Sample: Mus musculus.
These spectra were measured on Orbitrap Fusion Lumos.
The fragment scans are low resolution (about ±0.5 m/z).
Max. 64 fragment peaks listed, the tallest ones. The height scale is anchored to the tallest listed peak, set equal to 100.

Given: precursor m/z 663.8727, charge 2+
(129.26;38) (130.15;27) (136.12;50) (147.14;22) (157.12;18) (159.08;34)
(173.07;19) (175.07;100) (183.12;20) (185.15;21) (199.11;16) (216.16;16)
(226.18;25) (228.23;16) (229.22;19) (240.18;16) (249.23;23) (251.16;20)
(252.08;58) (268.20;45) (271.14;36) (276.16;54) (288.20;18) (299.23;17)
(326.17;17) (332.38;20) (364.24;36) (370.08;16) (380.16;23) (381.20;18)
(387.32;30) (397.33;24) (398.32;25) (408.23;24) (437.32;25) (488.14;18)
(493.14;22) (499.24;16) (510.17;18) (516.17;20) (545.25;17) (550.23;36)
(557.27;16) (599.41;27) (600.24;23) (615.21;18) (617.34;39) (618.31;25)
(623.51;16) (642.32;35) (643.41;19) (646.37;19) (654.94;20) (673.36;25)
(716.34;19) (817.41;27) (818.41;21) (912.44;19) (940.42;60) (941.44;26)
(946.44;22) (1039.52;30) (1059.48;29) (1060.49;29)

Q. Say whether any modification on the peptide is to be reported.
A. Yes - ammonia loss on the N-terminus.

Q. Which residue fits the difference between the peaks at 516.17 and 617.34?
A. The residue matching the gap of 101.17 is threonine (T), residue mass 101.05.

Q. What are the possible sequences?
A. [-17.0265]-QRLETVTEVIR
Chance of being right: 99%
Not ruled out: none

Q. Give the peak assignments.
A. 157.12 y1-H2O, 175.07 y1, 240.18 a2, 251.16 b2-NH3, 268.20 b2, 271.14 y2-NH3, 288.20 y2, 364.24 b3-NH3, 381.20 b3, 387.32 y3, 493.14 b4-NH3, 499.24 y4-NH3, 510.17 b4, 516.17 y4, 617.34 y5, 654.94 parent-H2O++, 716.34 y6, 817.41 y7, 912.44 a8, 940.42 b8, 941.44 b8 iso1, 946.44 y8, 1039.52 b9, 1059.48 y9

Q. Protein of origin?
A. Jouberin (Ahi1, Q8K3E5), residues 832 to 842.

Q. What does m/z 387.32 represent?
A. The ion at m/z 387.32 is y3, corresponding to the last 3 residues (VIR), charge 1+.

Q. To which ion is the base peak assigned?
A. You are looking at y1 at m/z 175.07, which corresponds to the last residue (R), charge 1+.